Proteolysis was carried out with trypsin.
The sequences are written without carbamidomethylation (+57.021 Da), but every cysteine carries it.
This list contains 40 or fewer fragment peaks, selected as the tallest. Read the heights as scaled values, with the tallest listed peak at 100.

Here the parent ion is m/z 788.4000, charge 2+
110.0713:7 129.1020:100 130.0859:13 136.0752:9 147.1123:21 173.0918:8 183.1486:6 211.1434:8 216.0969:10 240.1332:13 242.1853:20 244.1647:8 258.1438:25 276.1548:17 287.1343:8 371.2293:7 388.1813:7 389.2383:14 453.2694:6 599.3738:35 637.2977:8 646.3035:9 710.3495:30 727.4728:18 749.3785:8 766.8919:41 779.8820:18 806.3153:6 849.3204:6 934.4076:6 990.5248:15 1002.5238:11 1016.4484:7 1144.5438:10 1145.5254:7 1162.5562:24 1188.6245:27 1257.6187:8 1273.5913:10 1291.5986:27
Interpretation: TANTPTPDDKLFQK
Confidence: fairly high
Next best: none in contention
Elemental formula: C69H110N18O24
Monoisotopic mass: 1574.7940 Da
Intensity explained: 38%
Bonds covered: 5 of 13
Precursor neutral mass: 1574.785 Da
Order not shown by the fragments: T1-A2, P5-T6, P7-Q13
Peak identities:
y1-H2O: 129.1020
y1-NH3: 130.0859
y1: 147.1123
b2: 173.0918
y2-NH3: 258.1438
b3: 287.1343
b4: 388.1813
precursor-NH3++: 779.8820
y8: 990.5248
y10: 1188.6245